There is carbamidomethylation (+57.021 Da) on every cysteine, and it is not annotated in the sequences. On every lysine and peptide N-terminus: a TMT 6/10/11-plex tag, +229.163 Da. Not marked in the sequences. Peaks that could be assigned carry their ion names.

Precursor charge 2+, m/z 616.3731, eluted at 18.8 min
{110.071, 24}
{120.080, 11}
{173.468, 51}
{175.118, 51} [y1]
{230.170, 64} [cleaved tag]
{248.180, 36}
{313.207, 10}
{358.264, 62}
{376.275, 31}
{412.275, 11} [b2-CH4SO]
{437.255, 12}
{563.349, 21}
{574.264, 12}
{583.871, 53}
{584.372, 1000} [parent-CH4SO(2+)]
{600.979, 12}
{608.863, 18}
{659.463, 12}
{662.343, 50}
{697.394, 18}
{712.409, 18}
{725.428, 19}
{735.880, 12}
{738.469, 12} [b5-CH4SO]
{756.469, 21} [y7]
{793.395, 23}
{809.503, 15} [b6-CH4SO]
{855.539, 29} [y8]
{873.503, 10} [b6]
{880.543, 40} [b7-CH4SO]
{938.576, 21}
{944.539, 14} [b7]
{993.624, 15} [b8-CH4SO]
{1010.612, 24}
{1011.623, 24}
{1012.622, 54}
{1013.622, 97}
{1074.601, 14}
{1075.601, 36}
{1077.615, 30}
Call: M[+15.9949]VVLNAAIR (confidence 0.90)
Modifications: oxidation on M1 | Precursor error: -0.4 ppm | Intensity explained: 61% | Bonds covered: 5 of 8 | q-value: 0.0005 | Source protein: Dehydrogenase-like protein (CTHT_0028640, G0S7S4) | Residues: 328-336 | Species: Chaetomium thermophilum | Measured neutral mass: 1230.732 Da | Residues whose order the peaks leave open: V3-A6

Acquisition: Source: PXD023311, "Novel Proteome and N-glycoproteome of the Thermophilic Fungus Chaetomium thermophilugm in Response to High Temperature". Taxon: Thermochaetoides thermophila. Sample conditions: strain: CGMCC 3.17990; material: mycelium; medium: CCM medium; time: 3 days growth; temperature: 30, 50 and 55 °C mixed in one TMT set; fraction: 11. The digestion used trypsin. Fragmentation by HCD; spectra measured on Q Exactive Plus.